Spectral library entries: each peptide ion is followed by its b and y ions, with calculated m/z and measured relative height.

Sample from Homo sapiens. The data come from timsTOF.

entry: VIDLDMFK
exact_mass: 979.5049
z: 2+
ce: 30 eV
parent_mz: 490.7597
mass/charge	Relative intensity	assignment
294.181	35	y2
425.222	21	y3
540.249	64	y4
556.298	50	b5
653.333	43	y5
768.360	100	y6
881.444	29	y7

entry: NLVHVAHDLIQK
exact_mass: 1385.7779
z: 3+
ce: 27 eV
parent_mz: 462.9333
mass/charge	Relative intensity	assignment
327.203	28	b3
443.730	100	b8^2
500.272	58	b9^2
501.340	37	y4
530.799	39	y9^2
634.367	48	b6
753.425	15	y6
824.462	7	y7
886.453	34	b8
923.531	20	y8

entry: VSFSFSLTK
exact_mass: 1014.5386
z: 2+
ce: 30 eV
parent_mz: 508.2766
mass/charge	Relative intensity	assignment
361.245	55	y3
595.345	45	y5
655.309	41	b6
682.377	100	y6
829.445	66	y7
916.477	41	y8

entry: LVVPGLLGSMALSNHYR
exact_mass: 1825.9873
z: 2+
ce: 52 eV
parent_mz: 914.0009
mass/charge	Relative intensity	assignment
475.241	100	y3
579.386	21	b6
589.284	60	y4
676.316	42	y5
789.400	66	y6
860.437	49	y7
991.478	69	y8
1078.510	67	y9
1135.531	85	y10
1248.615	49	y11

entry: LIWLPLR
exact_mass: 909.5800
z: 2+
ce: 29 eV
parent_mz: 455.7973
mass/charge	Relative intensity	assignment
385.256	65	y3
413.255	23	b3
498.340	65	y4
684.419	100	y5
797.503	24	y6

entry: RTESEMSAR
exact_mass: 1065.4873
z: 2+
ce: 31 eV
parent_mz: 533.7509
mass/charge	Relative intensity	assignment
333.188	56	y3
387.199	50	b3
464.229	79	y4
593.271	77	y5
603.273	90	b5
680.303	74	y6
734.314	100	b6
809.346	55	y7
821.346	58	b7
910.393	57	y8

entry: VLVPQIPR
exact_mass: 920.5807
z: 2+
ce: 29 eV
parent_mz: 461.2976
mass/charge	Relative intensity	assignment
213.160	15	b2
272.172	31	y2
385.256	29	y3
513.314	45	y4
610.367	100	y5
709.436	30	y6
822.520	26	y7